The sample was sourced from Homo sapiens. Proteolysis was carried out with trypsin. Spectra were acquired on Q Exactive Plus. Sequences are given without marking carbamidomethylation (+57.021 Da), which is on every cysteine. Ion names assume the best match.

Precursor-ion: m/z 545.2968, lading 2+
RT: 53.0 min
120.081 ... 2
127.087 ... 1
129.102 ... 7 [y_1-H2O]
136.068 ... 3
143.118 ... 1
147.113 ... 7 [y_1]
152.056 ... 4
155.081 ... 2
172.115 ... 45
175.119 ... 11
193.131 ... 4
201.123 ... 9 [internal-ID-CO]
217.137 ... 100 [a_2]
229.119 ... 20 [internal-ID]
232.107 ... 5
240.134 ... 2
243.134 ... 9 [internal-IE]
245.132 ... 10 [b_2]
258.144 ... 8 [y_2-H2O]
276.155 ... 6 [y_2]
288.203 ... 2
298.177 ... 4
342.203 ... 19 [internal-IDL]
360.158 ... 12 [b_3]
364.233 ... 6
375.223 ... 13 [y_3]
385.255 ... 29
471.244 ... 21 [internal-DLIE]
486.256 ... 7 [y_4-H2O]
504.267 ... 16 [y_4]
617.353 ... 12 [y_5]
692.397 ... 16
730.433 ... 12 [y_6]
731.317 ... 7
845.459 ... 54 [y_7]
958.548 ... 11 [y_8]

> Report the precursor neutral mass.
1088.579 Da; that is (m/z − 1.00728) times 2.

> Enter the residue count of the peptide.
9 residues long.

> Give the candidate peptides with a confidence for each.
MIDLIEVEK
Reliability: 0.99